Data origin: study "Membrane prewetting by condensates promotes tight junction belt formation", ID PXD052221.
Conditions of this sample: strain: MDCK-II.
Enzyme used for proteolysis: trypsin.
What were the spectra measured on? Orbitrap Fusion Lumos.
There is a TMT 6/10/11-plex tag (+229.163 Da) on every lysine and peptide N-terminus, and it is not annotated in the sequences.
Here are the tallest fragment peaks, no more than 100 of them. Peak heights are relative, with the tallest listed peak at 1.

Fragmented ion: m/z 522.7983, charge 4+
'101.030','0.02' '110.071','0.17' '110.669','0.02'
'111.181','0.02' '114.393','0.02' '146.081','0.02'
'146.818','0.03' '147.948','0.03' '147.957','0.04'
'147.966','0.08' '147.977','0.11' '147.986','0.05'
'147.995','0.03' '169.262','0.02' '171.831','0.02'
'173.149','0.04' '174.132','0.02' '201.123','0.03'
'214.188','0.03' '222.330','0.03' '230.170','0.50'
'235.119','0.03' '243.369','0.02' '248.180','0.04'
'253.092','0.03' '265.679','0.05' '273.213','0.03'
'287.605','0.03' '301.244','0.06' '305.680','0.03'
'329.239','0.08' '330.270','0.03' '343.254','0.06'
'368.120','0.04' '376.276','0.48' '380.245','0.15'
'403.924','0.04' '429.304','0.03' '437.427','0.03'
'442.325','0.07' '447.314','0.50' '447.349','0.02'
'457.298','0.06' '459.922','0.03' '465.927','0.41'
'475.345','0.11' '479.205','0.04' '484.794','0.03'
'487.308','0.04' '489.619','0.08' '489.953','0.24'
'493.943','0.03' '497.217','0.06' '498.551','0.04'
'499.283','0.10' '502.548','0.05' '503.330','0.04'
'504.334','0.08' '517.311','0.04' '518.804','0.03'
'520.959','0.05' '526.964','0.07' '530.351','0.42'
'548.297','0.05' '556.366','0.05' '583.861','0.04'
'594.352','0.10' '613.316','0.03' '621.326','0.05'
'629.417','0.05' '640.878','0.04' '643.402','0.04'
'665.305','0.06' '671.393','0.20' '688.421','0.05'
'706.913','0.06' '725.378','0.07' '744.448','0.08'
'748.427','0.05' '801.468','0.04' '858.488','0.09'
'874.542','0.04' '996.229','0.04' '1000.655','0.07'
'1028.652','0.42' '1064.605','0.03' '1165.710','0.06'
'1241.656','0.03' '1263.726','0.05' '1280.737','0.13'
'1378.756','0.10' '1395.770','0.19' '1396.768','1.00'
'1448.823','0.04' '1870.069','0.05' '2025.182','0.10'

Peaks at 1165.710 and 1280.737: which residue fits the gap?
The distance between the peaks is 115.027, which fits the residue mass of aspartate (D), 115.027.

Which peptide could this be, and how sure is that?
1) VINDKHDDVM[+15.9949]AK [99%]

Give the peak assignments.
376.276 [y1] | 447.314 [y2] | 594.352 [y3] | 329.239 [b1] | 442.325 [b2] | 556.366 [b3] | 671.393 [b4] | 1028.652 [b5] | 1165.710 [b6] | 1280.737 [b7] | 640.878 [b7(2+)] | 1395.770 [b8] | 465.927 [b8(3+)] | 429.304 [y2-H2O] | 530.351 [y3-CH4SO] | 629.417 [y4-CH4SO] | 744.448 [y5-CH4SO] | 301.244 [a1] | 643.402 [a4] | 1000.655 [a5] | 368.120 [int(HDD)] | 725.378 [int(DKHD)] | 110.071 [imm(H)] | 230.170 [cleaved tag]

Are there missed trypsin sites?
Missed cleavages: 1; C-terminal to K5.

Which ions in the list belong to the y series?
y1, y2 and y3.

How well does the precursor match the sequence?
The theoretical value, m/z 522.7986, yields a relative error of -0.6 ppm.